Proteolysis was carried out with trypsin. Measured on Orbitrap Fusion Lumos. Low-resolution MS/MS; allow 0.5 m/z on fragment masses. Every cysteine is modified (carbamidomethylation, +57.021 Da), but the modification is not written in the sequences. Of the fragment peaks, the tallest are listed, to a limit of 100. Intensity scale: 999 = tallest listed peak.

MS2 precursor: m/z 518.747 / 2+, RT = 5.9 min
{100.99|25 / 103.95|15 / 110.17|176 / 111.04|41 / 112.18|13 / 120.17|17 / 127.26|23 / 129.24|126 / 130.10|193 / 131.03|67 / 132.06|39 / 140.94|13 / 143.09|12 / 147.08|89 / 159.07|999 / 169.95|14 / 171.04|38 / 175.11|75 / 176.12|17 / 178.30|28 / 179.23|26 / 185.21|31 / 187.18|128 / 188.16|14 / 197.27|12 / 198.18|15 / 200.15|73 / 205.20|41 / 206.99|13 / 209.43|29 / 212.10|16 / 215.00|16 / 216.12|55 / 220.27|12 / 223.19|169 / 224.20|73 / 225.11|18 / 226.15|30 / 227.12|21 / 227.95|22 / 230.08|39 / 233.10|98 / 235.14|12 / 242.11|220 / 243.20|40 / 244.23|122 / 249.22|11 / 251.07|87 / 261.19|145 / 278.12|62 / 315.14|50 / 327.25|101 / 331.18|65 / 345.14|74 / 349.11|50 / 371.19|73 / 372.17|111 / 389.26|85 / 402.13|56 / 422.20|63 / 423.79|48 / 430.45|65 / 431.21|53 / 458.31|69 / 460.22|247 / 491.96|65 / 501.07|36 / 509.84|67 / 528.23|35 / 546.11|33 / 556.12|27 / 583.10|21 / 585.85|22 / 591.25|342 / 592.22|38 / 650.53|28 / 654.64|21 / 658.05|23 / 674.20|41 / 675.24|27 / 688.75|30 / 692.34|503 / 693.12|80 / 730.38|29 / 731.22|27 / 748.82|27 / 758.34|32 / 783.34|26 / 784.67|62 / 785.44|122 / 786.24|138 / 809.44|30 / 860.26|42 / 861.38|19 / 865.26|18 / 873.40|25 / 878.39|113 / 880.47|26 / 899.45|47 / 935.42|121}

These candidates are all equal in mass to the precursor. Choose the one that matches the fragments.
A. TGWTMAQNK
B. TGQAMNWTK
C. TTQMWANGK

Option A: TGWTMAQNK. Compare the matched b and y ions: 10 for A, 4 for B and 4 for C.

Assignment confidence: very strong, 99%
Assigned peaks:
m/z 692.34: y6
m/z 591.25: y5
m/z 460.22: y4
m/z 130.10: y1-NH3
m/z 261.19: y2
m/z 935.42: y8
m/z 878.39: y7
m/z 372.17: y3-NH3
m/z 327.25: b3-H2O
m/z 147.08: y1
m/z 389.26: y3
m/z 345.14: b3
m/z 371.19: y3-H2O
m/z 592.22: y5 M+1
m/z 758.34: b7-H2O
m/z 873.40: b8-NH3